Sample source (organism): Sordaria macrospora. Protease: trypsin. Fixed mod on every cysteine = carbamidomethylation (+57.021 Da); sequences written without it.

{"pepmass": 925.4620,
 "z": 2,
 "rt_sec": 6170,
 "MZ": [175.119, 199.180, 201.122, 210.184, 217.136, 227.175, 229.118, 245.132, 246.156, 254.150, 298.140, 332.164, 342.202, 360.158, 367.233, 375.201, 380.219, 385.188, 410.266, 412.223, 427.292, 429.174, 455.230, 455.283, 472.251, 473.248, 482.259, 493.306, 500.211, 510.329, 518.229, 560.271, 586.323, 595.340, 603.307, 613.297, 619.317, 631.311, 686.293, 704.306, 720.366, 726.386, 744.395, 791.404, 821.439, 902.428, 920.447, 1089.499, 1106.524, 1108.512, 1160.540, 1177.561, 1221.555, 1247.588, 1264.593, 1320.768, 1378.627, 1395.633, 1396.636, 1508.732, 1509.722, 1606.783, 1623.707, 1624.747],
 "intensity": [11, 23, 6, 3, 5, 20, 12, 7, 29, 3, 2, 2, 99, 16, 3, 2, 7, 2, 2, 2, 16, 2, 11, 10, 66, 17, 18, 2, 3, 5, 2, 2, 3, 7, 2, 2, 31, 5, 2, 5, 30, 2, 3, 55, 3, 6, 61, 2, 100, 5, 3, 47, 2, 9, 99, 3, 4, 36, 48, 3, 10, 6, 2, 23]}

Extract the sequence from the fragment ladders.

Since the precursor at m/z 925.4620 has charge 2+, its neutral mass is 1848.909 Da.

Stepping through the y ions from the C-terminus, beginning from water plus a proton (19.018):
y1 175.119: +156.101 = R
y2 246.156: +71.037 = A
y3 375.201: +129.045 = E
y4 472.251: +97.050 = P
y5 619.317: +147.066 = F
y6 720.366: +101.049 = T
y7 791.404: +71.038 = A
y8 920.447: +129.043 = E
y9 1106.524: +186.077 = W
y10 1177.561: +71.037 = A
y11 1264.593: +87.032 = S
y12 1395.633: +131.040 = M
Subtract the last y ion from the whole peptide (MH+): 454.28 = a stretch that the mass alone does not identify

b-ion ladder, read starting at the N-terminus, from a single proton (1.007):
b2 227.175: +226.168 = a gap consistent with L/I + L/I
b3 342.202: +115.027 = D
b4 455.283: +113.081 = L/I
b5 586.323: +131.040 = M
b7 744.395: +158.072 = tentatively A + S, or G + T, order unknown

What the steps support is <gap 226.168>DLMSAWEATFPEAR; they leave the rest open. Each L may be isoleucine.

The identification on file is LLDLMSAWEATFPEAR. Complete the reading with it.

LL accounts for the 226.168 gap (calc. 226.168).
Its calculated mass is 1848.908 Da, and the precursor gives 1848.909.

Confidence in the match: 0.99
What each peak is: 175.12 is y1+; 246.16 is y2+; 375.20 is y3+; 472.25 is y4+; 619.32 is y5+; 720.37 is y6+; 791.40 is y7+; 920.45 is y8+; 1106.52 is y9+; 1177.56 is y10+; 1264.59 is y11+; 1395.63 is y12+; 227.18 is b2+; 342.20 is b3+; 455.28 is b4+; 586.32 is b5+; 744.40 is b7+; 902.43 is y8-H2O+; 1089.50 is y9-NH3+; 1160.54 is y10-NH3+; 726.39 is b7-H2O+; 199.18 is a2+; 427.29 is a4+; 201.12 is internal LD-CO; 217.14 is internal LM-CO; 229.12 is internal LD; 245.13 is internal LM; 298.14 is internal PEA; 332.16 is internal LMS; 360.16 is internal DLM; 1396.64 is y12+ M+1